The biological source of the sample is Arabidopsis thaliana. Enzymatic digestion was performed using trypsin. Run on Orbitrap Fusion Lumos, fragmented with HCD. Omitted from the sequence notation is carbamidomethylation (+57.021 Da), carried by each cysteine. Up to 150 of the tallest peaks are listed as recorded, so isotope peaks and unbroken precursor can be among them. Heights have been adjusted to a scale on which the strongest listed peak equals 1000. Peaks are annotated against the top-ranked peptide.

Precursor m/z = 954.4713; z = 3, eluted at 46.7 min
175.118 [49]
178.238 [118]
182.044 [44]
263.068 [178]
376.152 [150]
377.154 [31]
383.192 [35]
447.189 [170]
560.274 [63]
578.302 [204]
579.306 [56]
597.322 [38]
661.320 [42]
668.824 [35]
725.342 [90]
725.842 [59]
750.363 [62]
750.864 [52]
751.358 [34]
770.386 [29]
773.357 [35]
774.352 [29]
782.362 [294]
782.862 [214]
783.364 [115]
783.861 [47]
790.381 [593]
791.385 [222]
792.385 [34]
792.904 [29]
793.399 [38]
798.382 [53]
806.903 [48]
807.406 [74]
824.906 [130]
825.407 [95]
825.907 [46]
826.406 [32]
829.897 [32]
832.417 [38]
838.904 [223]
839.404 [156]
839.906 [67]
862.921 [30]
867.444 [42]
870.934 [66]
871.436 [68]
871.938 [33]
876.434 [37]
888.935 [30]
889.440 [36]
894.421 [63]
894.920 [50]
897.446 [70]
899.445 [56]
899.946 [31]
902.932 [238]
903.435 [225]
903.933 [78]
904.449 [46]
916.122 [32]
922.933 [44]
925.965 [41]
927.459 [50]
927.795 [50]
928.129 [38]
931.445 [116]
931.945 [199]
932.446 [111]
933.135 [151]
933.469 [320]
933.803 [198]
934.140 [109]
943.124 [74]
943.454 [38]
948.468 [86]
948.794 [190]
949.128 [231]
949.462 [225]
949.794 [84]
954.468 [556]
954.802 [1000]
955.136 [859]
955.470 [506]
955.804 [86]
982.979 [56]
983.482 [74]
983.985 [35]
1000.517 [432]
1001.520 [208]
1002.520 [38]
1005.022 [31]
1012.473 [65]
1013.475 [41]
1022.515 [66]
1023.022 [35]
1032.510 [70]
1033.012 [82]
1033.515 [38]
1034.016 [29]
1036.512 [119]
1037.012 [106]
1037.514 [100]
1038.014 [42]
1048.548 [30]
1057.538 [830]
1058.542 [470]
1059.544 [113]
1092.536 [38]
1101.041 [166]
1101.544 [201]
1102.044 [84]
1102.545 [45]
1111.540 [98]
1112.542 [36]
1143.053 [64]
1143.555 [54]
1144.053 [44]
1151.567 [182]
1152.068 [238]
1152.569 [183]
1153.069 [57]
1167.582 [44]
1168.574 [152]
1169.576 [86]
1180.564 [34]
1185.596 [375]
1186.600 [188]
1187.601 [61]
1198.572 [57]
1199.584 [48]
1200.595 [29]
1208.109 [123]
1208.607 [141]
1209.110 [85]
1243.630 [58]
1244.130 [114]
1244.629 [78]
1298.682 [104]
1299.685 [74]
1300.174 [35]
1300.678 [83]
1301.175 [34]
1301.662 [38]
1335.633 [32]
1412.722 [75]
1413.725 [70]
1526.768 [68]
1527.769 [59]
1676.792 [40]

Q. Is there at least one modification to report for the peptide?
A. Yes. The peptide carries the following: oxidation on M2.

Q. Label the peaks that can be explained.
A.
y1 175.118
b2 263.068
b3 376.152
b3 iso1 377.154
b4-CH4SO 383.192
b4 447.189
b5 560.274
y5 578.302
y5 iso1 579.306
b6-CH4SO 597.322
b6 661.320
b13++ 725.342
b13++ iso1 725.842
a7 770.386
y7-NH3 773.357
b14++ 782.362
b14++ iso1 782.862
b14++ iso2 783.364
b14++ iso3 783.861
y7 790.381
y7 iso1 791.385
y7 iso2 792.385
b7 798.382
b15-H2O++ 829.897
y15++ 832.417
b15++ 838.904
b15++ iso1 839.404
b15++ iso2 839.906
b16-NH3++ 894.421
b16-NH3++ iso1 894.920
b8 897.446
b16++ 902.932
b16++ iso1 903.435
b16++ iso2 903.933
y25+++ 916.122
b17-NH3++ 922.933
b17++ 931.445
b17++ iso1 931.945
b17++ iso2 932.446
p-CH4SO+++ 933.135
p-CH4SO+++ iso1 933.469
p-CH4SO+++ iso2 933.803
p-CH4SO+++ iso3 934.140
p-H2O+++ 948.468
p-NH3+++ 948.794
p-NH3+++ iso1 949.128
p-NH3+++ iso2 949.462
p-NH3+++ iso3 949.794
p+++ 954.468
p+++ iso1 954.802
p+++ iso2 955.136
p+++ iso3 955.470
y18++ 982.979
y9-NH3 983.482
y9 1000.517
y9 iso1 1001.520
y9 iso2 1002.520
b9 1012.473
b9 iso1 1013.475
y19++ 1032.510
y19++ iso1 1033.012
y19++ iso2 1033.515
y19++ iso3 1034.016
b19++ 1036.512
b19++ iso1 1037.012
b19++ iso2 1037.514
b19++ iso3 1038.014
y10 1057.538
y10 iso1 1058.542
y10 iso2 1059.544
y20-NH3++ 1092.536
y20++ 1101.041
y20++ iso1 1101.544
y20++ iso2 1102.044
y20++ iso3 1102.545
b10 1111.540
b10 iso1 1112.542
y21-NH3++ 1143.053
y21-NH3++ iso1 1143.555
y21-NH3++ iso2 1144.053
y21++ 1151.567
y21++ iso1 1152.068
y21++ iso2 1152.569
y21++ iso3 1153.069
y11-H2O 1167.582
y11-NH3 1168.574
y11-NH3 iso1 1169.576
b11-H2O 1180.564
y11 1185.596
y11 iso1 1186.600
y11 iso2 1187.601
b11 1198.572
b11 iso1 1199.584
b11 iso2 1200.595
y22++ 1208.109
y22++ iso1 1208.607
y22++ iso2 1209.110
y23++ 1243.630
y23++ iso1 1244.130
y23++ iso2 1244.629
y12 1298.682
y12 iso1 1299.685
y12 iso2 1300.678
b12 1335.633
y13 1412.722
y13 iso1 1413.725
y14 1526.768
y14 iso1 1527.769
b15 1676.792

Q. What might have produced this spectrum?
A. DM[Oxidation]LALTHVDVSHNNLQGPIPDNAAFR
P(correct): 0.99